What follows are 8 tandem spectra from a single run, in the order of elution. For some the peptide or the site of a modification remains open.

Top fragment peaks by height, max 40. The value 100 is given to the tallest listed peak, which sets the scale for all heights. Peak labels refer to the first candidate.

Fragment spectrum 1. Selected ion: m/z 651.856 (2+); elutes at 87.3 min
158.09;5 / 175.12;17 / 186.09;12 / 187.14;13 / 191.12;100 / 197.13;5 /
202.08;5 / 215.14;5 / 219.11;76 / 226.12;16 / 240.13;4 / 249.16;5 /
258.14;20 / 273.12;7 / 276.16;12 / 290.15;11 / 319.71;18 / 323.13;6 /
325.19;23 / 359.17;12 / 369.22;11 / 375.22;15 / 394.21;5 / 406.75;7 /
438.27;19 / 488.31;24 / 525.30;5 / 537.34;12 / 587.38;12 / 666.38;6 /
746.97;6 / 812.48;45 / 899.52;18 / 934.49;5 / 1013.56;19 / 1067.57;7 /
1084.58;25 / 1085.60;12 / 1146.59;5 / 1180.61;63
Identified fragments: y2 at 276.16, y3 at 375.22, y4 at 488.31, y5 at 587.38, y7 at 812.48, y7++ at 406.75, y8 at 899.52, y9 at 1013.56, y10 at 1084.58, b2 at 219.11, b3 at 290.15, y2-H2O at 258.14, y10-NH3 at 1067.57, a2 at 191.12, int. AN-CO at 158.09, int. AN at 186.09, int. NS at 202.08, int. PQ at 226.12, int. ANS at 273.12, int. PQV at 325.19, int. PQVL at 438.27, int. PQVLV at 537.34, int. PQVLVE at 666.38
Suggested sequence: AFANSPQVLVEK
Estimated probability: 99%
Formula: C59H95N15O18
Neutral mass: 1301.697 Da

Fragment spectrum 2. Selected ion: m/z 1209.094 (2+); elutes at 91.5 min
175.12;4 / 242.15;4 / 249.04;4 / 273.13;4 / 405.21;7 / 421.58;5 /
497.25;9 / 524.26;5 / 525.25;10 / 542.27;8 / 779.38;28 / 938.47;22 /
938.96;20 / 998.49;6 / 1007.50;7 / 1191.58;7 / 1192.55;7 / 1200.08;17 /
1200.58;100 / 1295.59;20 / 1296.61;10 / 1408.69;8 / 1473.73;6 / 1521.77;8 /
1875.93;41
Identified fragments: y1 at 175.12, y7 at 779.38, y12 at 1295.59, y13 at 1408.69, y14 at 1521.77, y17 at 1875.93, y17++ at 938.47, b2 at 242.15, b3 at 405.21, b4 at 542.27, y18-NH3++ at 998.49, b4-H2O at 524.26, b4-NH3 at 525.25, b17-H2O++ at 938.96, p-H2O++ at 1200.08, p-NH3++ at 1200.58
Suggested sequence: QLYHPEQLISGKEDAANNYAR
Estimated probability: 45%
Competing matches: QLYHPEQIISGKEDAANNYAR (45%)
The I/L forms fit the peaks equally well.
Neutral mass: 2416.173 Da

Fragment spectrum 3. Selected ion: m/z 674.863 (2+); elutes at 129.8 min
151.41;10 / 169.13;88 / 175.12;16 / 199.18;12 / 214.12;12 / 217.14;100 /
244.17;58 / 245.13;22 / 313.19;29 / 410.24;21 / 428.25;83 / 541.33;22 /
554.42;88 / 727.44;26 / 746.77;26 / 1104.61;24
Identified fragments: y2 at 244.17, y4 at 428.25, y5 at 541.33, y7 at 727.44, y10 at 1104.61, b2 at 245.13, y3-H2O at 313.19, y4-H2O at 410.24, a2 at 217.14
Suggested sequence: IMETFSVIPSPK
Estimated probability: 90%
Formula: C62H101N13O18S
Neutral mass: 1347.711 Da

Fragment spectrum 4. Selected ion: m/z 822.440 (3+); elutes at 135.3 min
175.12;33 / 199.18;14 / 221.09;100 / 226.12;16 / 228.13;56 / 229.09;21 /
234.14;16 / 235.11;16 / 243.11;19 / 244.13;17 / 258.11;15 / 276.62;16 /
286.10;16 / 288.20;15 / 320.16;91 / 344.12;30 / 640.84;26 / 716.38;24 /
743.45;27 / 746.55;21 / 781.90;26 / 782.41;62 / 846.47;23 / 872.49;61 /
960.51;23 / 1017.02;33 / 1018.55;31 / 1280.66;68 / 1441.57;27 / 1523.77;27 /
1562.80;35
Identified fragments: y1 at 175.12, y2 at 288.20, y6 at 743.45, y7 at 872.49, y11 at 1280.66, y11++ at 640.84, y14 at 1562.80, y14++ at 781.90, y18++ at 1017.02, b2 at 221.09, b3 at 320.16, int. IN at 228.13, int. DK at 244.13
Suggested sequence: YGVINLDKPANPSSHEVVAWIR
Estimated probability: 90%
Formula: C112H173N31O32
Neutral mass: 2464.298 Da

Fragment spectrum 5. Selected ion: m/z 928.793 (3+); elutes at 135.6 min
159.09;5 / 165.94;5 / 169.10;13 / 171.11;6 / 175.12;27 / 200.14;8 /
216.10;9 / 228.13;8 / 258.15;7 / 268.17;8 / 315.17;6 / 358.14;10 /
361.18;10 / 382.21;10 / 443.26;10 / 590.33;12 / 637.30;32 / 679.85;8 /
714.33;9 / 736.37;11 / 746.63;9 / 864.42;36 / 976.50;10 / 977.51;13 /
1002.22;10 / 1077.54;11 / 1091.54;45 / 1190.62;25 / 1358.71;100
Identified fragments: y1 at 175.12, y3 at 361.18, y5 at 637.30, y6 at 736.37, y7 at 864.42, y8 at 977.51, y9 at 1091.54, y10 at 1190.62, y12 at 1358.71, y12++ at 679.85, b4 at 443.26, b5 at 590.33, int. PA at 169.10, int. AV at 171.11, int. QV-CO at 200.14, int. SQ at 216.10, int. QV at 228.13, int. PAV at 268.17, int. SQV at 315.17, int. QDN at 358.14, int. PAVN at 382.21
Suggested sequence: KSQVFSTYQDNQPAVNIQVFEGER
Estimated probability: 90%
Formula: C122H186N34O41
Neutral mass: 2783.357 Da

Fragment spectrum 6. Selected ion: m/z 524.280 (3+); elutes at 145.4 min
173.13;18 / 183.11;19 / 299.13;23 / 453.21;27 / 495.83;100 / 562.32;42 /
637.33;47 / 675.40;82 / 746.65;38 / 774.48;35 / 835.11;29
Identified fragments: y5 at 562.32, y6 at 675.40, y7 at 774.48, b4 at 453.21, b6 at 637.33, b2-H2O at 183.11, a2 at 173.13
Suggested sequence: SLHDALC(+57.02)VLSQTVK
Estimated probability: 90%
Formula: C67H115N19O22S
Neutral mass: 1569.818 Da

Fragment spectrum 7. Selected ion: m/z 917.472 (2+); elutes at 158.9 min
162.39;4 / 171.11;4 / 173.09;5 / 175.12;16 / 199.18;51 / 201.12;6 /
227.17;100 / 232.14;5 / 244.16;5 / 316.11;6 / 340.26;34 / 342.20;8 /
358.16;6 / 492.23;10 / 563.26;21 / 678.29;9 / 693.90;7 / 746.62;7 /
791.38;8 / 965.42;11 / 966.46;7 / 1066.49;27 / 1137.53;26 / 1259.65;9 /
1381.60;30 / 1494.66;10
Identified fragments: y4 at 492.23, y5 at 563.26, y6 at 678.29, y7 at 791.38, y10 at 1066.49, y11 at 1137.53, y13 at 1381.60, y14 at 1494.66, b2 at 227.17, b3 at 340.26, a2 at 199.18, int. AT at 173.09, int. SL at 201.12, int. DEA at 316.11, int. LLD at 342.20, int. LDE at 358.16
Suggested sequence: ILLLDEATSSLDAESEK
Estimated probability: 99%
Formula: C78H132N18O32
Neutral mass: 1832.929 Da

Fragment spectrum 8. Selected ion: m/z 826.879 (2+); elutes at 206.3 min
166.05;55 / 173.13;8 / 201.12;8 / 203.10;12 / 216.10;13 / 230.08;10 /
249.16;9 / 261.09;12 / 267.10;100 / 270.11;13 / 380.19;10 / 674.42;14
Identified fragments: y1 at 166.05, y2 at 267.10, y3 at 380.19, b2 at 216.10, y2-CH4SO at 203.10, int. ND at 230.08, int. ME at 261.09
Suggested sequence: TNDGDIVNAIMELTM(+15.99)
Estimated probability: 90%
Formula: C67H113N17O27S2
Neutral mass: 1651.743 Da

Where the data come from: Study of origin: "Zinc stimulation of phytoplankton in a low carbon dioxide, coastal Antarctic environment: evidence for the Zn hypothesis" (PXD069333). Shipboard incubation experiments with natural coastal Antarctic phytoplankton communities tested whether zinc, iron and vitamin B12 limit growth. Seawater was amended with iron, zinc, B12, combinations, or the iron chelator desferrioxamine B, and the biomass was analysed by metaproteomics to detect zinc and iron stress proteins. Proteins were proteolysed with trypsin. The spectra were recorded on Orbitrap Fusion.